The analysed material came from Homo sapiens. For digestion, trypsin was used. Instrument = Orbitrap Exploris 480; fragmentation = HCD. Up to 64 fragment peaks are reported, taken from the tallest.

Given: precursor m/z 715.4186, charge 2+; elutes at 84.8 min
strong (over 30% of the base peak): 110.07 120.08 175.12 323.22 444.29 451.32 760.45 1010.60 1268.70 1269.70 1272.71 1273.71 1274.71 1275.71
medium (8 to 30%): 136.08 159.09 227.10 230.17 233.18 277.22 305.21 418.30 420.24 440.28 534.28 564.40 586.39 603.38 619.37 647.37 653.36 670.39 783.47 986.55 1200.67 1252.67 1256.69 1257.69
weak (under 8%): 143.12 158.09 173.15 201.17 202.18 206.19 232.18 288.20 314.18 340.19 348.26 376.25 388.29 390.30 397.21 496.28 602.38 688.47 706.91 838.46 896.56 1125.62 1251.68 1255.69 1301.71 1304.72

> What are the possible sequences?
* [+304.2071]-DNILPELGVR | almost certain

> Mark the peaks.
158.09 (y1-NH3) | 175.12 (y1) | 305.21 (cleaved tag) | 314.18 (y3-NH3) | 340.19 (int. LPE) | 397.21 (int. PELG) | 420.24 (b1) | 444.29 (y4) | 496.28 (int. PELGV) | 534.28 (b2) | 619.37 (a3) | 647.37 (b3) | 653.36 (y6-NH3) | 670.39 (y6) | 706.91 (precursor-NH3^2) | 760.45 (b4) | 783.47 (y7) | 896.56 (y8) | 986.55 (b6) | 1010.60 (y9)

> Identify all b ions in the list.
b1, b2, b3, b4 and b6.

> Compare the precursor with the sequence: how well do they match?
From the calculated m/z, 715.4203, an error of -2.4 ppm follows.